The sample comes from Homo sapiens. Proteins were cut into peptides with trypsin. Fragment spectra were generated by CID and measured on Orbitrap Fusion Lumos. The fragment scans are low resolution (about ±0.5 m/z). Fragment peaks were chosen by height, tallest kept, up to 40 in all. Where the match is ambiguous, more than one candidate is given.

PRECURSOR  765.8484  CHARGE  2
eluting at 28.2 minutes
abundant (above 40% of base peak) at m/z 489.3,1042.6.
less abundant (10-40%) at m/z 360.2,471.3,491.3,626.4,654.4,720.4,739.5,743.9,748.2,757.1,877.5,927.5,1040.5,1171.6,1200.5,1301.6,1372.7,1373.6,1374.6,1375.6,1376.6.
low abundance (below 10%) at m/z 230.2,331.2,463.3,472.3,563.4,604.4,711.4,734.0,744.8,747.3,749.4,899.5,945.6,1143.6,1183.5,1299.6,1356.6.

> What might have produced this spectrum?
* (+229.16)-TC(+57.02)YIC(+57.02)DEQGR: secure, 99%

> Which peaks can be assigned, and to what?
331.2 b1; 360.2 y3; 463.3 a2; 471.3 y4-H2O; 489.3 y4; 491.3 b2; 604.4 y5; 626.4 a3; 654.4 b3; 739.5 a4; 747.3 y6-NH3; 757.1 p-H2O++; 877.5 y7; 899.5 a5; 927.5 b5; 1040.5 y8; 1042.6 b6; 1143.6 a7; 1171.6 b7; 1183.5 y9-NH3; 1200.5 y9; 1299.6 b8; 1356.6 b9